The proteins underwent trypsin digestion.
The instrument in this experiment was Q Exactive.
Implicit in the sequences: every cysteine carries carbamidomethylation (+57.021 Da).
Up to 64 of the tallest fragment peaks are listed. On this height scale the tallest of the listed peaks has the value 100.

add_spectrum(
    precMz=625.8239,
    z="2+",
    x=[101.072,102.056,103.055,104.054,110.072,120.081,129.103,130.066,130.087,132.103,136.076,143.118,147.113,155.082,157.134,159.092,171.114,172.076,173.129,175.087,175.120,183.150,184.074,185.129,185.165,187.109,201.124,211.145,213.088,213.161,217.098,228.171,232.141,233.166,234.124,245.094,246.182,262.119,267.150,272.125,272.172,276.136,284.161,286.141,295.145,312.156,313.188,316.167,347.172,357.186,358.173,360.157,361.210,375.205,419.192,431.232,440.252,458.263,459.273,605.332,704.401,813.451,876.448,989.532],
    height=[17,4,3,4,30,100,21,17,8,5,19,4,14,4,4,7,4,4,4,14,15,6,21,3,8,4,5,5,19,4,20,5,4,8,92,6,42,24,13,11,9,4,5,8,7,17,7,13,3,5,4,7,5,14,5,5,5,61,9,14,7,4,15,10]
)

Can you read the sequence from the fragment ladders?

The precursor's neutral mass is 1249.633 Da, given m/z 625.8239 and charge 2+.

y series, read from the C-terminus, beginning at water plus a proton (19.018):
y1 147.113: +128.095 = K
y2 246.182: +99.069 = V
y3 361.210: +115.028 = D
y4 458.263: +97.053 = P
y5 605.332: +147.069 = F
y6 704.401: +99.069 = V
y8 876.448: +172.047 = a gap consistent with D + G
y9 989.532: +113.084 = L/I
What remains between the final y ion and the whole peptide (MH+)? 261.11 = a gap consistent with F + N

b-ion ladder, read starting at the N-terminus, from a single proton (1.007):
b2 262.119: +261.112 = a gap consistent with F + N
b3 375.205: +113.086 = L/I

So far the sequence reads <gap 261.112>L<gap 172.047>VFPDVK, with masses in place of the unread parts. Leu and Ile weigh the same, so both are written L.

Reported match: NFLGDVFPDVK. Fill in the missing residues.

NF weighs 261.111, for the gap of 261.112.
GD weighs 172.048, for the gap of 172.047.
The whole peptide comes to 1249.634 Da, against 1249.633 measured.

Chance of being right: 0.99
Marked peaks:
- 120.081: imm F
- 234.124: a2
- 458.263: y4
- 246.182: y2
- 262.119: b2
- 129.103: y1-H2O
- 213.088: internal-PD
- 312.156: internal-PDV
- 876.448: y8
- 147.113: y1
- 605.332: y5
- 375.205: b3
- 272.125: internal-GDV
- 989.532: y9
- 130.087: y1-NH3
- 286.141: internal-LGD
- 360.157: internal-FPD
- 704.401: y6
- 245.094: b2-NH3
- 440.252: y4-H2O
- 419.192: internal-GDVF
- 228.171: y2-H2O
- 361.210: y3
- 171.114: internal-LG
- 358.173: b3-NH3
- 143.118: internal-LG-CO